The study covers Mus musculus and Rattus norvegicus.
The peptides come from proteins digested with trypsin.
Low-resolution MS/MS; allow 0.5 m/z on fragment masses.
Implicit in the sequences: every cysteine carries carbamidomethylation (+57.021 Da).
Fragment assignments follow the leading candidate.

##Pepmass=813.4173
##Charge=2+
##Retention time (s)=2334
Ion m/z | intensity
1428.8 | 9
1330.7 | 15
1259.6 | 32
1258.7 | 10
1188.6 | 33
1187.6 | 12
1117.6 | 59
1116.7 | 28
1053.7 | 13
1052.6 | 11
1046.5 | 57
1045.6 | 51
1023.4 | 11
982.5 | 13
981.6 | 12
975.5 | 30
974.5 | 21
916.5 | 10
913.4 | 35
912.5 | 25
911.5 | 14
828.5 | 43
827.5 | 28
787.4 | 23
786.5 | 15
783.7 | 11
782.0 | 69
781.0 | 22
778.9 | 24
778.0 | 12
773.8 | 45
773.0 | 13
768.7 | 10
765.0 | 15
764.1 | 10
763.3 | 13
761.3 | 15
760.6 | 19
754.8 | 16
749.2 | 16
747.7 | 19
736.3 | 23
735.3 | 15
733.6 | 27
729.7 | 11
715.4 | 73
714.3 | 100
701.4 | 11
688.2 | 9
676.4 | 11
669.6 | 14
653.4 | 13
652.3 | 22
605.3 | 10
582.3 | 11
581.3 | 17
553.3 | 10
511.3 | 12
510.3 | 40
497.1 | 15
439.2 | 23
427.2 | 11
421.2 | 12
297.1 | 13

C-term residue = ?
K (lysine).

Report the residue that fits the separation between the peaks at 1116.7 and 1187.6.
Gap 70.9: alanine (A), residue mass 71.0.

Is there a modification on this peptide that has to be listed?
Yes. Present: oxidation on M10.

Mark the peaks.
y7 714.3; y8 827.5; y9 974.5; y10 1045.6; y11 1116.7; y12 1187.6; y13 1258.7; y16^2 736.3; y17^2 765.0; b4 297.1; b6 439.2; b7 510.3; b8 581.3; b9 652.3; b11 912.5; b6-H2O 421.2; a8 553.3; b7+i 511.3

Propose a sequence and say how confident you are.
PGAAAAAAAM(ox)LPAQEAAK
Match probability: 99%